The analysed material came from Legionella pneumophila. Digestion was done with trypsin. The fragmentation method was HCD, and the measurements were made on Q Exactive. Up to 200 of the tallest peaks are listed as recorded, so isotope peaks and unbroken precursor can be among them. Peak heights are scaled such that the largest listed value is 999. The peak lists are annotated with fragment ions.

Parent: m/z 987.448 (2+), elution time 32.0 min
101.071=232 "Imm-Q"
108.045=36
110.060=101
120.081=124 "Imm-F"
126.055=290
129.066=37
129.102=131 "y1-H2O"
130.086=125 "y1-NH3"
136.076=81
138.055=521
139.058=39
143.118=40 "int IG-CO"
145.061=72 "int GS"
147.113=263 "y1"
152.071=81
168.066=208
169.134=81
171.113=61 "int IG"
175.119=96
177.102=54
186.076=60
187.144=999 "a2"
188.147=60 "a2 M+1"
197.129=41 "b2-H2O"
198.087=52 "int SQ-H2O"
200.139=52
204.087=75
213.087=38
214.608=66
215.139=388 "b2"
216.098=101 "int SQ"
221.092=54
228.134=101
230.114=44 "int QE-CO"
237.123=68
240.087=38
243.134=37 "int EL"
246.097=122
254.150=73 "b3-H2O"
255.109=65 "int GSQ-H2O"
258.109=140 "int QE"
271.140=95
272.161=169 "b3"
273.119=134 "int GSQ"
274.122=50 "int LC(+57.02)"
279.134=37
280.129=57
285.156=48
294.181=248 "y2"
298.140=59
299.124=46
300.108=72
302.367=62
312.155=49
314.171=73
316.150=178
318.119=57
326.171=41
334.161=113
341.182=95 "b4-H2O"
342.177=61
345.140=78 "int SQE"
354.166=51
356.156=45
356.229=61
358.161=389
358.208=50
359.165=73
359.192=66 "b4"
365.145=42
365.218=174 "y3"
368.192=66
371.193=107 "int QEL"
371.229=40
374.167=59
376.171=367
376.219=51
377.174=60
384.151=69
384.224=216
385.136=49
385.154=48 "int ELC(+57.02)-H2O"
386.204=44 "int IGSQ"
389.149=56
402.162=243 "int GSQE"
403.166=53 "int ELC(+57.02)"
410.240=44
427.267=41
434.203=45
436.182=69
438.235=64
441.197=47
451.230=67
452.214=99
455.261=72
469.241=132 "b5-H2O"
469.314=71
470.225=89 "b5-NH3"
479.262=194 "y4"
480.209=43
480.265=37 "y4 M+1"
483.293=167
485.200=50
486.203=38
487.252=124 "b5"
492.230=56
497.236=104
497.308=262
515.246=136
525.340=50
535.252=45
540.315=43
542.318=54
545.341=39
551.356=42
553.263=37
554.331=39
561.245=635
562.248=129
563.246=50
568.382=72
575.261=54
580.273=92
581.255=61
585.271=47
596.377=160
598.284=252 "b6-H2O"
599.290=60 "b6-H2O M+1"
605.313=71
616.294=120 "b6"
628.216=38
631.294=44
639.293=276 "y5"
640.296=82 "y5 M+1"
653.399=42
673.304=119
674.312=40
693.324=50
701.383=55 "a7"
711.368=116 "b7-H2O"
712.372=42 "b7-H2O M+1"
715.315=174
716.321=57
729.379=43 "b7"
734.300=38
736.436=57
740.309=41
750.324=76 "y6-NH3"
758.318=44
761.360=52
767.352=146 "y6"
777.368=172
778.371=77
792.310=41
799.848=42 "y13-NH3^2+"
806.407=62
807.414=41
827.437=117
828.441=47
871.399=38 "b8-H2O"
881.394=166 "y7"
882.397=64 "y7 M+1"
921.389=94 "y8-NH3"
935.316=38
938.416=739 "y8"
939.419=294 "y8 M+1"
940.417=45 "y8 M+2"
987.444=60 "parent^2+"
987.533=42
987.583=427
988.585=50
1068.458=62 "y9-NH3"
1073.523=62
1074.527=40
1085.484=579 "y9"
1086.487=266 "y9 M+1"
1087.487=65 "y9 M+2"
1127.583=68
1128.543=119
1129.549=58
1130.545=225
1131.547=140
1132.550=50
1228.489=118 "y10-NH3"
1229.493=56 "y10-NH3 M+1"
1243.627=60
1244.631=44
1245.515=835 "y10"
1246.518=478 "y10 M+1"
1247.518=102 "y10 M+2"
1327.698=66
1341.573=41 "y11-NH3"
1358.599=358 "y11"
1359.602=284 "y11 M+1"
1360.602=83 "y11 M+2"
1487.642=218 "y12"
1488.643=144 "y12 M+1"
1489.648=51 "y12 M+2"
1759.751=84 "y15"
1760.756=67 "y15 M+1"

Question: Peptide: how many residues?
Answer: Residue count: 17.

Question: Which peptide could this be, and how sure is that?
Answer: TIGSQELC(+57.02)FGNQC(+57.02)NAFK (very high, 99%)